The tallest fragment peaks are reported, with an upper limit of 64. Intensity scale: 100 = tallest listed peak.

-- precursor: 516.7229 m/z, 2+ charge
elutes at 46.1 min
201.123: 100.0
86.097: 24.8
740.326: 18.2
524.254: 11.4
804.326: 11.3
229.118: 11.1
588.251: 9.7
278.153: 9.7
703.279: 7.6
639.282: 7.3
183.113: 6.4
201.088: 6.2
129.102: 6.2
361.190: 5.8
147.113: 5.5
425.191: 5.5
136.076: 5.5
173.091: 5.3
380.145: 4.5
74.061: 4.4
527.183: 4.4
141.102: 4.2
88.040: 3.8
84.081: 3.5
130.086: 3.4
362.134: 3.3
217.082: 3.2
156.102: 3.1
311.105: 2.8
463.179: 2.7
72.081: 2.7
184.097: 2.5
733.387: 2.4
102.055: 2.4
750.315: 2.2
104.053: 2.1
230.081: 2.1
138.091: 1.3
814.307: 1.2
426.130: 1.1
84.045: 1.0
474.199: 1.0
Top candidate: DLTDYM(ox)MK (95%)
PTMs: oxidation on M6; Monoisotopic mass: 1031.4304 Da; Precursor error: +0.8 ppm; Intensity explained: 86%; Backbone bonds with an ion: 6 of 7
Fragment assignments:
- a_2, 201.123
- imm(L/I), 86.097
- y_6-CH4SO, 740.326
- y_4-CH4SO, 524.254
- y_6, 804.326
- b_2, 229.118
- y_4, 588.251
- y_2, 278.153
- y_5, 703.279
- y_5-CH4SO, 639.282
- y_1-H2O, 129.102
- y_3-CH4SO, 361.190
- y_1, 147.113
- y_3, 425.191
- imm(Y), 136.076
- internal TDY, 380.145
- imm(T), 74.061
- internal TDYM(ox), 527.183
- a_1, 88.040
- imm(K-NH3), 84.081
- y_1-NH3, 130.086
- internal TDY-H2O, 362.134
- internal TD, 217.082
- internal YM(ox), 311.105
- imm(M), 104.053
- internal DYM(ox), 426.130

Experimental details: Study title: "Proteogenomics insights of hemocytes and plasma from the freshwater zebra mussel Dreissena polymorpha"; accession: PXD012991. The sample was obtained from Dreissena polymorpha. Enzyme used for proteolysis: trypsin. Mass spectrometer used: Q Exactive.